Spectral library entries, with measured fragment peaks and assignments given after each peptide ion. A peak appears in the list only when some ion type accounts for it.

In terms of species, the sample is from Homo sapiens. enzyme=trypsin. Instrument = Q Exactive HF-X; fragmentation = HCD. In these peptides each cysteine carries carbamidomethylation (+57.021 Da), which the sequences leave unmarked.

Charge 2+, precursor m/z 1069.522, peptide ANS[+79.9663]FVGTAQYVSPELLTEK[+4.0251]
255.109 36 b3-H3PO4
340.186 7 internal-PEL
381.229 30 y3
402.176 59 b4-H3PO4
494.312 21 y4
501.246 37 b5-H3PO4
558.270 14 b6-H3PO4
607.395 18 y5
659.318 16 b7-H3PO4
730.354 17 b8-H3PO4
833.493 83 y7
858.412 10 b9-H3PO4
920.524 96 y8
1019.595 41 y9
1182.657 57 y10
1293.689 21 y11-NH3
1310.720 39 y11
1381.755 50 y12
1482.799 20 y13
1521.805 18 y14-H2O
1539.823 100 y14
1638.887 16 y15
Posterior probability: 99%

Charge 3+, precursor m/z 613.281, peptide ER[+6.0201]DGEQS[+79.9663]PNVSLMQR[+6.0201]
212.103 10 internal-PN
292.172 6 b2
309.198 10 y2
440.239 28 y3
444.203 7 b8-H3PO4^2
475.764 7 y8^2
501.223 16 b9-H3PO4^2
550.757 7 b10-H3PO4^2
553.324 35 y4
575.257 6 b5-H2O
593.263 28 b5
640.355 100 y5
739.423 32 y6
790.343 27 b7-H3PO4
836.446 5 y7-NH3
853.468 17 y7
950.528 8 y8
1001.437 16 b9-H3PO4
Posterior probability: 99%

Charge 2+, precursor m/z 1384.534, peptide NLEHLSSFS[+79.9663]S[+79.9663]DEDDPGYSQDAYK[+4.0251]
314.202 5 y2
385.239 8 y3
466.243 4 a4
494.235 16 b4
500.270 7 y4
579.327 7 a5
607.320 20 b5
648.266 6 internal-PGYSQD
694.351 12 b6
715.356 15 y6
781.392 5 b7
910.446 6 b8-H2O
928.458 7 b8
935.440 4 y8
997.473 5 b9-H3PO4
1014.485 7 y9-H2O
1032.494 100 y9
1147.526 13 y10
1262.544 5 y11
1335.548 12 parent-H3PO4^2
1391.583 6 y12
1523.585 10 b13-H3PO4
1621.570 5 b13
1638.603 17 b14-H3PO4
1736.587 6 b14
Posterior probability: 95%

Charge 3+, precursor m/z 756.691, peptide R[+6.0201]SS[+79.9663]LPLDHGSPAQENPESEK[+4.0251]
250.160 6 b2
319.181 7 b3-H3PO4
367.212 9 y3
432.266 15 b4-H3PO4
447.750 6 b8-H3PO4^2
476.258 10 b9-H3PO4^2
496.733 8 b8^2
519.774 17 b10-H3PO4^2
525.245 9 b9^2
559.758 14 b10-H2O^2
566.773 10 y10^2
568.761 11 b10^2
593.308 16 y5
707.355 100 y6
724.031 47 parent-H3PO4^3
750.686 13 parent-H2O^3
781.363 6 b14^2
838.385 8 b15^2
855.408 15 b7
964.453 6 y8
1035.490 7 y9
1132.542 40 y10
1219.580 8 y11
1276.599 14 y12
Posterior probability: 85%
Competing matches: R[+6.0201]S[+79.9663]SLPLDHGSPAQENPESEK[+4.0251] (15%)